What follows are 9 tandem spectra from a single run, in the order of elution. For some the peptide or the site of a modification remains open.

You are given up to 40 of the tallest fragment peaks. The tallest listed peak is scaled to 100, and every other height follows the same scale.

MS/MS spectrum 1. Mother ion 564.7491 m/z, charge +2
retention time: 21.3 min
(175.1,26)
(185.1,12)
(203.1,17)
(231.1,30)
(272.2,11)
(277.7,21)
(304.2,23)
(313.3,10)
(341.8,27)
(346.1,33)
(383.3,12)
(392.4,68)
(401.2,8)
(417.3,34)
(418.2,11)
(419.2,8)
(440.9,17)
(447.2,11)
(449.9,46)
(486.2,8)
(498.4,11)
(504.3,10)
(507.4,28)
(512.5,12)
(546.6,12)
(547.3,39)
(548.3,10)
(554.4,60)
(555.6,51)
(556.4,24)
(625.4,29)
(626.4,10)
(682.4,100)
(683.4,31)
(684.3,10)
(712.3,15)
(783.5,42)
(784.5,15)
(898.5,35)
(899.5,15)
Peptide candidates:
- DDDTGAHIER (99%)
Theoretical neutral mass: 1127.4843 Da
Mass error: -0.6 ppm
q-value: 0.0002
Stretches of unproven order: none
Annotated peaks:
175.1: y1
203.1: a2
231.1: b2
304.2: y2
313.3: y5 2+
341.8: y6 2+
346.1: b3
392.4: y7 2+
417.3: y3
418.2: y3 isotope
440.9: y8-H2O 2+
447.2: b4
449.9: y8 2+
486.2: b5-H2O
498.4: y9-H2O 2+
504.3: b5
507.4: y9 2+
554.4: y4
625.4: y5
626.4: y5 isotope
682.4: y6
683.4: y6 isotope
712.3: b7
783.5: y7
784.5: y7 isotope
898.5: y8
899.5: y8 isotope

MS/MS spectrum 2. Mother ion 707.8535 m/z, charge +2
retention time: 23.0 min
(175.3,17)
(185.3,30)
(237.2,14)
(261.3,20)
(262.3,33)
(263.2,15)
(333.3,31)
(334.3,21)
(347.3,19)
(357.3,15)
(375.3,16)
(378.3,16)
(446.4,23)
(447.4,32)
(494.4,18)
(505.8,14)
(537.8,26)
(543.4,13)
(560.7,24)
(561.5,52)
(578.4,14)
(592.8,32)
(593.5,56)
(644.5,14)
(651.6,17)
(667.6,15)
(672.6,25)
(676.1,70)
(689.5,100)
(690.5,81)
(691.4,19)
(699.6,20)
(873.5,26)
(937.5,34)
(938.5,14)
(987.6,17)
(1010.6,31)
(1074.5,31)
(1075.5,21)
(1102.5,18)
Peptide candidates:
- LVQHNDTLM(ox)AEK (99%)
Theoretical neutral mass: 1413.6922 Da
Mass error: +0.2 ppm
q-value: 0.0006
Stretches of unproven order: V2-Q3, N5-L8, A10-K12
Annotated peaks:
185.3: a2
347.3: y3
494.4: y4
537.8: y9 2+
651.6: y11 2+
689.5: b6-H2O
937.5: y8
938.5: y8 isotope
1074.5: y9
1075.5: y9 isotope

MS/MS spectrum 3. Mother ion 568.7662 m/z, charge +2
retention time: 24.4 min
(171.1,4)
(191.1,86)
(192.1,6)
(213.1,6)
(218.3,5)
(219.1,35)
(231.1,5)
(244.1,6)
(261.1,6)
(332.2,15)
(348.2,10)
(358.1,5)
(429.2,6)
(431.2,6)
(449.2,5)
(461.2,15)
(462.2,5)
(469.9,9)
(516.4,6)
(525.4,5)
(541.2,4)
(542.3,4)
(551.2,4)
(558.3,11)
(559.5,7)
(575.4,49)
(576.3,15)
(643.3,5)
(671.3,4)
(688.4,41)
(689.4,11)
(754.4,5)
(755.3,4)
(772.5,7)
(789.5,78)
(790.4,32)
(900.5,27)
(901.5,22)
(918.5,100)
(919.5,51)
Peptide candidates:
- SMETLNENAK (99%)
Theoretical neutral mass: 1135.5179 Da
Mass error: -0.1 ppm
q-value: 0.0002
Stretches of unproven order: A9-K10
Annotated peaks:
191.1: a2
218.3: y2
219.1: b2
332.2: y3
348.2: b3
431.2: b4-H2O
449.2: b4
461.2: y4
462.2: y4 isotope
525.4: y9 2+
558.3: y5-NH3
575.4: y5
576.3: y5 isotope
671.3: y6-NH3
688.4: y6
689.4: y6 isotope
772.5: y7-NH3
789.5: y7
790.4: y7 isotope
900.5: y8-H2O
918.5: y8
919.5: y8 isotope

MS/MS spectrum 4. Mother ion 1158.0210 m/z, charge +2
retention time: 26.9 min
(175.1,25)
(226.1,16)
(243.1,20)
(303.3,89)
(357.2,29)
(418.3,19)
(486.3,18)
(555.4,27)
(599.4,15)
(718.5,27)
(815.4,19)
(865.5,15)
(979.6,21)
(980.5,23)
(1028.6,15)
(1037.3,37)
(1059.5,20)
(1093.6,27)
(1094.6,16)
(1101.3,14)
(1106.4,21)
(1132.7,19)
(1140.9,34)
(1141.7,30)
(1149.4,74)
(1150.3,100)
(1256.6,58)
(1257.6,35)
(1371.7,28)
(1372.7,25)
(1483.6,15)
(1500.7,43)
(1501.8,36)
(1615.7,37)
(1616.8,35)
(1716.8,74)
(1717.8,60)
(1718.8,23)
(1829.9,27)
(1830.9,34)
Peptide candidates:
- NKNELTDEDYNNFYHDKR (99%)
Theoretical neutral mass: 2314.0251 Da
Mass error: +1.0 ppm
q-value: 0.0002
Stretches of unproven order: none
Annotated peaks:
175.1: y1
226.1: b2-NH3
243.1: b2
303.3: y2
357.2: b3
418.3: y3
486.3: b4
555.4: y4
599.4: b5
718.5: y5
815.4: b7
865.5: y6
979.6: y7
1037.3: y16 2+
1059.5: b9
1093.6: y8
1094.6: y8 isotope
1101.3: y17 2+
1149.4: precursor-H2O 2+
1256.6: y9
1257.6: y9 isotope
1371.7: y10
1372.7: y10 isotope
1483.6: y11-NH3
1500.7: y11
1501.8: y11 isotope
1615.7: y12
1616.8: y12 isotope
1716.8: y13
1717.8: y13 isotope
1829.9: y14
1830.9: y14 isotope

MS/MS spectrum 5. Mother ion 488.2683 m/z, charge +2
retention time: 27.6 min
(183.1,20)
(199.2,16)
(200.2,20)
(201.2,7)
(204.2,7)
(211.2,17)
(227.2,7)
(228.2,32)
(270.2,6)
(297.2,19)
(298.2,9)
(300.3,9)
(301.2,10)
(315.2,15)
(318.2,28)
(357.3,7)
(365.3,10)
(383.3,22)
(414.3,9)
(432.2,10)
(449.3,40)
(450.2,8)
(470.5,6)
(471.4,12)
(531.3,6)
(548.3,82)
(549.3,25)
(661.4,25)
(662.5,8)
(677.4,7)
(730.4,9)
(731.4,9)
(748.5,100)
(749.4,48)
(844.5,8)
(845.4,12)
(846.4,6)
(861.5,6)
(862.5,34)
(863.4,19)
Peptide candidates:
- LNSIVMNGK (99%)
Theoretical neutral mass: 974.5219 Da
Mass error: +0.1 ppm
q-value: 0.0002
Stretches of unproven order: G8-K9
Annotated peaks:
200.2: a2
204.2: y2
211.2: b2-NH3
228.2: b2
297.2: b3-H2O
300.3: y3-H2O
301.2: y3-NH3
315.2: b3
318.2: y3
449.3: y4
450.2: y4 isotope
531.3: y5-NH3
548.3: y5
549.3: y5 isotope
661.4: y6
662.5: y6 isotope
730.4: y7-H2O
731.4: y7-NH3
748.5: y7
749.4: y7 isotope
844.5: y8-H2O
845.4: y8-NH3
846.4: y8-NH3 isotope
862.5: y8
863.4: y8 isotope

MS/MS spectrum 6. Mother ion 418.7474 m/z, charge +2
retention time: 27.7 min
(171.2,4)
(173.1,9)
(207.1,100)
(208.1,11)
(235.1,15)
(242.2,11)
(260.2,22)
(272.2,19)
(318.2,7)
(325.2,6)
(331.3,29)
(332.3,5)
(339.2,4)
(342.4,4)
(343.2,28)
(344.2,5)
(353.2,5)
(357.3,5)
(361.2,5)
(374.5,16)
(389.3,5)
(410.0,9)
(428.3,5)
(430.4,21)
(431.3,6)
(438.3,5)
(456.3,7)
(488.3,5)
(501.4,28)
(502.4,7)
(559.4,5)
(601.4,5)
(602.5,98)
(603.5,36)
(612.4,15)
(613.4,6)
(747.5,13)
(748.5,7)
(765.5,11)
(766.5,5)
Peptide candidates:
- AYTAVALK (99%)
Theoretical neutral mass: 835.4804 Da
Mass error: -0.1 ppm
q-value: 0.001
Stretches of unproven order: L7-K8
Annotated peaks:
207.1: a2
235.1: b2
242.2: y2-H2O
260.2: y2
318.2: b3-H2O
331.3: y3
374.5: y7-H2O 2+
389.3: b4-H2O
410.0: precursor-H2O 2+
430.4: y4
431.3: y4 isotope
488.3: b5-H2O
501.4: y5
502.4: y5 isotope
559.4: b6-H2O
602.5: y6
603.5: y6 isotope
747.5: y7-H2O
765.5: y7
766.5: y7 isotope

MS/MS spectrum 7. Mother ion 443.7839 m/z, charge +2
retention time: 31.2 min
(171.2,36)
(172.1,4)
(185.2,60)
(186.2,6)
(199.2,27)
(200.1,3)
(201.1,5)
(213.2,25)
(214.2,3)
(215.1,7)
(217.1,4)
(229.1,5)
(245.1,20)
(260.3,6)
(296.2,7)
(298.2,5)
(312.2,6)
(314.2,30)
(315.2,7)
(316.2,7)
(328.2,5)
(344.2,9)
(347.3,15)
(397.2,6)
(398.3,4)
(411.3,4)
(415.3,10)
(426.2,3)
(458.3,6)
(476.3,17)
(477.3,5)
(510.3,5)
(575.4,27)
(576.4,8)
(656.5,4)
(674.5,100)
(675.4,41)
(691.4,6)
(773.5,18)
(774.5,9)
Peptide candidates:
- LVVVESLK (99%)
Theoretical neutral mass: 885.5535 Da
Mass error: -0.3 ppm
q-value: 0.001
Stretches of unproven order: L7-K8
Annotated peaks:
185.2: a2
213.2: b2
260.3: y2
312.2: b3
347.3: y3
411.3: b4
458.3: y4-H2O
476.3: y4
477.3: y4 isotope
575.4: y5
576.4: y5 isotope
656.5: y6-H2O
674.5: y6
675.4: y6 isotope
773.5: y7
774.5: y7 isotope

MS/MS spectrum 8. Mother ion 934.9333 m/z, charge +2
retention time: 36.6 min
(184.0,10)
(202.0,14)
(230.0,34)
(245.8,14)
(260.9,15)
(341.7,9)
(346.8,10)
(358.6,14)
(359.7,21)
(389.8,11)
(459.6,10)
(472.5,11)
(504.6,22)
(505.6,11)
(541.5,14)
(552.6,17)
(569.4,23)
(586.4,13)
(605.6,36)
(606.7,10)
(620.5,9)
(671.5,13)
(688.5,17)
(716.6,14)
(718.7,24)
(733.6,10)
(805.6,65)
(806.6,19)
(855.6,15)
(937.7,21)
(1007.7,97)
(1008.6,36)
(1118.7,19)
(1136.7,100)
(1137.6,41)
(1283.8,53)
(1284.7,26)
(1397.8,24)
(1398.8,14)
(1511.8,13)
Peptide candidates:
- LDENNFEAMSLTDEIK (99%)
Theoretical neutral mass: 1867.8510 Da
Mass error: +0.6 ppm
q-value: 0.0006
Stretches of unproven order: L1-E3, A8-M9, T12-K16
Annotated peaks:
472.5: b4
504.6: y4 or y9 2+
569.4: b5-NH3
586.4: b5
605.6: y5
606.7: y5 isotope
716.6: b6-NH3
718.7: y6
733.6: b6
805.6: y7
806.6: y7 isotope
1007.7: y9
1008.6: y9 isotope
1118.7: y10-H2O
1136.7: y10
1137.6: y10 isotope
1283.8: y11
1284.7: y11 isotope
1397.8: y12
1398.8: y12 isotope
1511.8: y13

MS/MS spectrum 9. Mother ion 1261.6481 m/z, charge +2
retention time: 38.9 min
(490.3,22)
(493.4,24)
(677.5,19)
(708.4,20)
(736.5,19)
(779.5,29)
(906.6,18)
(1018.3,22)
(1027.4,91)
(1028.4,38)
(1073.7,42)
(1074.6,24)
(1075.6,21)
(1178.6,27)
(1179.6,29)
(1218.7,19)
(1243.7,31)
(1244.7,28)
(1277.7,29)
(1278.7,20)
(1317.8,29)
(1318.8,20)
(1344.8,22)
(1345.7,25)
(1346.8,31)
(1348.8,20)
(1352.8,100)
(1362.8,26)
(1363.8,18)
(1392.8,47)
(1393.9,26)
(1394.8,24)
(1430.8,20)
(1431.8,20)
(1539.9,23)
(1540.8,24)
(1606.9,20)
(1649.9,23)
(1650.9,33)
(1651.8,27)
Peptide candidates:
- TVIVNDNQVYVVTNAIAANDFNK (60%)
- other (40%)
Annotated peaks:
708.4: y6
779.5: y7
1178.6: y11
1277.7: y12
1278.7: y12 isotope
1344.8: b12
1539.9: y14
1540.8: y14 isotope

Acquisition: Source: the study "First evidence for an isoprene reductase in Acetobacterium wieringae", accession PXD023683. Conditions of this sample: organism: enrichment culture (Acetobacterium wieringae and Comamonas sp.); material: cells; medium: H2/bicarbonate minimal medium; treatment: no isoprene; time: 10 days. Peptides were generated by digestion with trypsin. Acquisition: HCD on Orbitrap Fusion Lumos. Fragments were measured at unit resolution, so match them within 0.5 m/z.